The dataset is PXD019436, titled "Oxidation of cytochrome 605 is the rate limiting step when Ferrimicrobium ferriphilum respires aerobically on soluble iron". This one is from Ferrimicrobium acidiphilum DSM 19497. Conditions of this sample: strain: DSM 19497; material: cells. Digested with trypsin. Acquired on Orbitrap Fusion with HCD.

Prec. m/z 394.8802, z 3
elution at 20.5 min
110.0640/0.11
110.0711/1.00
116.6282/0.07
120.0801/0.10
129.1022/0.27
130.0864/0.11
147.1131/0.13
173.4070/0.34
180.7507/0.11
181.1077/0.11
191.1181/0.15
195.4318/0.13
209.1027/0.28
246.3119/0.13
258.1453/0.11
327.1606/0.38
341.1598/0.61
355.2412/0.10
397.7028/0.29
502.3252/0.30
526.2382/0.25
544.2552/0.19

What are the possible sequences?
HAFTSHLLEK
Reliability: almost certain

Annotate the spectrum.
110.0711  imm H
120.0801  imm F
129.1022  y1-H2O
130.0864  y1-NH3
147.1131  y1
181.1077  a2
209.1027  b2
258.1453  y2-H2O
341.1598  b6++
397.7028  b7++
502.3252  y4
526.2382  b5-H2O
544.2552  b5

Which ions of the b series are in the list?
b2, b5, b6 and b7.

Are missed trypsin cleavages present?
Zero.

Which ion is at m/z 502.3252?
Ion y4 is the peak at m/z 502.3252: the last 4 residues (LLEK), charge 1+.